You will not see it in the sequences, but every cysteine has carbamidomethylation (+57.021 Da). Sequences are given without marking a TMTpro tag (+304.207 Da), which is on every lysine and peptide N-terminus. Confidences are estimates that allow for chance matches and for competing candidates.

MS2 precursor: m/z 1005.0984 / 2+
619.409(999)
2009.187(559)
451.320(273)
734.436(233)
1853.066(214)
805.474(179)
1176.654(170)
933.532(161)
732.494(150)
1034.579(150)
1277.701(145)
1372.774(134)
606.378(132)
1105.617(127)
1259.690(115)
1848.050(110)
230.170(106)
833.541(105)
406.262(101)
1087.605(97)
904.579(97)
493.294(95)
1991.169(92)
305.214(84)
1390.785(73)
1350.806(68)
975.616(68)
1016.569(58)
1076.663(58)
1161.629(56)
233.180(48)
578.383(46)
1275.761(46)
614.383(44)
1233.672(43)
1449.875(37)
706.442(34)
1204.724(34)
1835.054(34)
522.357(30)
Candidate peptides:
1. TSLQAQTAATLPAK (firm)
Molecular formula: C76[13C]14H155N19[15N]4O27 | Calculated mass: 2008.1814 Da | Intensity explained: 84% | Taxon: Python bivittatus | Measured neutral mass: 2008.182 Da | Stretches of unproven order: none
Peak annotations: 451.320 -> y1; 522.357 -> y2; 619.409 -> y3; 732.494 -> y4; 833.541 -> y5; 904.579 -> y6; 975.616 -> y7; 1076.663 -> y8; 1204.724 -> y9; 1275.761 -> y10; 406.262 -> b1; 493.294 -> b2; 606.378 -> b3; 734.436 -> b4; 805.474 -> b5; 933.532 -> b6; 1034.579 -> b7; 1105.617 -> b8; 1176.654 -> b9; 1277.701 -> b10; 1390.785 -> b11; 1016.569 -> b7-H2O; 1087.605 -> b8-H2O; 1259.690 -> b10-H2O; 1372.774 -> b11-H2O; 578.383 -> a3; 706.442 -> a4; 2009.187 -> precursor; 305.214 -> tag ion

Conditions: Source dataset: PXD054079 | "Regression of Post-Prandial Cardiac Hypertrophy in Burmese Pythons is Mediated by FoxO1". Material from Python bivittatus was analysed. Sample details: material: heart ventricle tissue; mixed: pooled feeding timepoints (TMT multiplex). Proteolysis: trypsin. Instrument = Q Exactive HF-X. Fragments with a clear isotope pattern were recalculated as singly charged ions.